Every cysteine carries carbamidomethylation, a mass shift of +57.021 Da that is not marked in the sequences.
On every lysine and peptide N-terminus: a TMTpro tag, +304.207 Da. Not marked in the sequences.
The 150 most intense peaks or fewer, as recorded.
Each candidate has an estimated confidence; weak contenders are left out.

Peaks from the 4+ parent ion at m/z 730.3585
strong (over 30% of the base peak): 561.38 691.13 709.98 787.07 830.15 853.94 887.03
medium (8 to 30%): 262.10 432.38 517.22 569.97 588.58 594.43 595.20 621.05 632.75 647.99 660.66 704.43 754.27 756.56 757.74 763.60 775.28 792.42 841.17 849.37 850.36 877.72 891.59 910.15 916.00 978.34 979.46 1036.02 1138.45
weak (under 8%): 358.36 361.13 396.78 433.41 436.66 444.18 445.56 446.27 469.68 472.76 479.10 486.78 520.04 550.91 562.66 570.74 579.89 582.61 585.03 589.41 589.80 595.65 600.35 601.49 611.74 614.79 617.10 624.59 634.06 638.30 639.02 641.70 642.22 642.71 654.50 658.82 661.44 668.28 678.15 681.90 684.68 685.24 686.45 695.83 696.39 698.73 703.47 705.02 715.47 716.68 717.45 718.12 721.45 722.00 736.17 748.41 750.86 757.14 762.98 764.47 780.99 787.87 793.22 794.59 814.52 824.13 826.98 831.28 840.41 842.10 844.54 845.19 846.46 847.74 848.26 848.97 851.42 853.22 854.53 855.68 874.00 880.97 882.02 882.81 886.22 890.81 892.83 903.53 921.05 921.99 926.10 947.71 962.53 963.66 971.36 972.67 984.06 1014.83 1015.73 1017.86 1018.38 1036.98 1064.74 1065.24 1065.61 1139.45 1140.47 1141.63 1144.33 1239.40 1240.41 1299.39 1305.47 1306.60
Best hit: PKHEFSVDMTCEGCAEAVSR - 99%
PTMs: only the fixed ones
Calculated monoisotopic mass: 2917.4018 Da
Error: +1.1 ppm
Intensity explained: 38%
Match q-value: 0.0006
Order not shown by the fragments: P1-E4, F5-T10, C14-A15, A17-V18, S19-R20
Identified fragments:
262.10,y2
432.38,y4
561.38,y5
792.42,y7
849.37,y8
978.34,y9
1138.45,y10
569.97,y10^2+
910.15,y16^2+
594.43,b10^3+
647.99,b11^3+
691.13,b12^3+
709.98,b13^3+
787.07,b15^3+
830.15,b16^3+
775.28,b8^2+ or y7-NH3
433.41,y4 isotope
1139.45,y10 isotope

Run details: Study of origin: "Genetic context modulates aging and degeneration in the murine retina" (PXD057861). Taxon: Mus musculus. Digestion of the proteins employed trypsin. Peptides were fragmented with CID and the spectra were recorded on Orbitrap Eclipse. Fragment tolerance: 0.5 m/z.